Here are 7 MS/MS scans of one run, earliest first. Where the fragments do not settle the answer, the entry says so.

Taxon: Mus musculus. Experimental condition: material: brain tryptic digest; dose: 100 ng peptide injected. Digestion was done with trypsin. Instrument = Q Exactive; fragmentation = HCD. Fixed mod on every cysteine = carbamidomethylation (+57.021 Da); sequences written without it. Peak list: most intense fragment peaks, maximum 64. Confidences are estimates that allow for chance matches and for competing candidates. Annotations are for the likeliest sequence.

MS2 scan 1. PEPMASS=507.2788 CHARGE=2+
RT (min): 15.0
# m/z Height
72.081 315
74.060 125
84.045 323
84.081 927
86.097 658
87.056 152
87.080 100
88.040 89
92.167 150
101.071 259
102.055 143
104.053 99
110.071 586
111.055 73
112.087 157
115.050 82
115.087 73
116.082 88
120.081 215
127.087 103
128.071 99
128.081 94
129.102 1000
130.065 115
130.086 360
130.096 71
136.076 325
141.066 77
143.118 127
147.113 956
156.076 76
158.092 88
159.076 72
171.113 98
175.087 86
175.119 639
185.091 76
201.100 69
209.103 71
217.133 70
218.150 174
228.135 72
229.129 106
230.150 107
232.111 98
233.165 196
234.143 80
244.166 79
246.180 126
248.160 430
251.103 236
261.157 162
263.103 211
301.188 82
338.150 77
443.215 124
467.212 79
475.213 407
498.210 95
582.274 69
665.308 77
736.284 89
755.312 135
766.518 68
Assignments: none
Sequence: unknown
Measured neutral mass: 1012.543 Da

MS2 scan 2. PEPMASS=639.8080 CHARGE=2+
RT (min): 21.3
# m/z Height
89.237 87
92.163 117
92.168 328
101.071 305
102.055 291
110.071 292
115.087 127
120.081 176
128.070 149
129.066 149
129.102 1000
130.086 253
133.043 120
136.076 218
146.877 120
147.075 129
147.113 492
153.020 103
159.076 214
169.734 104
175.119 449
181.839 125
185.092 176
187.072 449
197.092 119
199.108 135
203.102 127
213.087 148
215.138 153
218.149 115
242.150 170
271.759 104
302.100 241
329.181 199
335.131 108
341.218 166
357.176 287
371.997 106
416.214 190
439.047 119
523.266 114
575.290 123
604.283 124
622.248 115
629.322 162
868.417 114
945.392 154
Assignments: none
Sequence: no confident match
Measured neutral mass: 1277.601 Da

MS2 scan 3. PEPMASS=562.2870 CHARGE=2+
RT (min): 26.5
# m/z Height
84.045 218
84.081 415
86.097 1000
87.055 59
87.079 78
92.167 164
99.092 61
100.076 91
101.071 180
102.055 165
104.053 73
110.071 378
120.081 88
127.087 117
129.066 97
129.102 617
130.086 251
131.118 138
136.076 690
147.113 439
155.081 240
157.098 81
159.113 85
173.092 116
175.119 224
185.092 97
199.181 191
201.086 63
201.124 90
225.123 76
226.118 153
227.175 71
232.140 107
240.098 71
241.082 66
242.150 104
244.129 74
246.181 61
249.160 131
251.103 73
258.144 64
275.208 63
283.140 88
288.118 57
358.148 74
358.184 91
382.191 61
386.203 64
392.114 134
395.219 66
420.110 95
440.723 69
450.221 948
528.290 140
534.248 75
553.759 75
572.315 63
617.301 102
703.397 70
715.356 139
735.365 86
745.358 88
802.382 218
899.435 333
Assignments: none
Sequence: no reliable match
Measured neutral mass: 1122.559 Da

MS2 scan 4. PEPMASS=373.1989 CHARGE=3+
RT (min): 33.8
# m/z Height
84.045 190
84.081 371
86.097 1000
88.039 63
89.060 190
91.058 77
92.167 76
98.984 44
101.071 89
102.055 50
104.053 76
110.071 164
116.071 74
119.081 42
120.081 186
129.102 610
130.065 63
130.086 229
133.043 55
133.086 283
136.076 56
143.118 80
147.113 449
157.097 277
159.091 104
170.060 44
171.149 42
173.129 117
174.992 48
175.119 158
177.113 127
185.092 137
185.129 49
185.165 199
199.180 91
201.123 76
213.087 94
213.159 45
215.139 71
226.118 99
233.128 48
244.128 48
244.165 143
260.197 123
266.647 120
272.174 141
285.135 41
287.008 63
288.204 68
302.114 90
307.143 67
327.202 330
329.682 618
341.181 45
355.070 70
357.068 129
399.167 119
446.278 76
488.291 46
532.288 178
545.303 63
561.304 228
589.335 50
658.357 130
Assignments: none
Sequence: unassigned
Measured neutral mass: 1116.575 Da

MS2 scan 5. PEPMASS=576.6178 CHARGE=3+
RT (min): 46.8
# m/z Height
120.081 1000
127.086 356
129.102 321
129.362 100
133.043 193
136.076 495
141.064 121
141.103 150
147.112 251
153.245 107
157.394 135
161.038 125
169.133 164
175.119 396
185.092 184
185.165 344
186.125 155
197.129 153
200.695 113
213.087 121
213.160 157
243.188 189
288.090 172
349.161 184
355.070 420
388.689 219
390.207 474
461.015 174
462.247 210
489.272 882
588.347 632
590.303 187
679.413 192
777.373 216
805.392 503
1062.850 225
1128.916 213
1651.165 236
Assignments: none
Sequence: unassigned
Measured neutral mass: 1726.832 Da

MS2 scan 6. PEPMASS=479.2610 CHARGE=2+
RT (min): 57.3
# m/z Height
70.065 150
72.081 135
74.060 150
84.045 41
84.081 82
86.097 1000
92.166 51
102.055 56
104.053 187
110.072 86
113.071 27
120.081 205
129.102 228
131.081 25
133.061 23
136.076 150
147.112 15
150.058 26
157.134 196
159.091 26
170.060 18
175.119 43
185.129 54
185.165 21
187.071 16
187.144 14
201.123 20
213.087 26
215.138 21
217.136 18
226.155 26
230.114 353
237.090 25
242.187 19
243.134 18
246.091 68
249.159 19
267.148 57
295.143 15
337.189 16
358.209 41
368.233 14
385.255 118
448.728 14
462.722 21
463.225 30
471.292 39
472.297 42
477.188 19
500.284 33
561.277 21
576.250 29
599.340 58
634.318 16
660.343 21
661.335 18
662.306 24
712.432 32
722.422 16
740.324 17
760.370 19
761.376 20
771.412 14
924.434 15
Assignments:
70.07,imm P
72.08,imm V
86.10,imm L/I
104.05,imm M
175.12,y_1
213.09,int. DP
246.09,b_3
368.23,y_3-NH3
385.26,y_3
500.28,y_4
712.43,y_6
Sequence: GGMIVDPLR
Conf.: favoured
Competing matches: none
Measured neutral mass: 956.507 Da

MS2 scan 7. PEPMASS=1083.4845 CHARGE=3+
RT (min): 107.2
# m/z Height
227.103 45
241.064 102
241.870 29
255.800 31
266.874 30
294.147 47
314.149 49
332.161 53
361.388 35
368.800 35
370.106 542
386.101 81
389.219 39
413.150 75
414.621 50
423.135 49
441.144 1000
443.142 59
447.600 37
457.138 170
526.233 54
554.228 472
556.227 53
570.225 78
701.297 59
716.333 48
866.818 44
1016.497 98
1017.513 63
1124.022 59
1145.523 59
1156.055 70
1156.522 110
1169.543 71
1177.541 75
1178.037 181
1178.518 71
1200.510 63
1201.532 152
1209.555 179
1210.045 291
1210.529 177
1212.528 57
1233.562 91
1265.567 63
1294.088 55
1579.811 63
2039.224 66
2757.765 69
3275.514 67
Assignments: none
Sequence: no confident match
Measured neutral mass: 3247.432 Da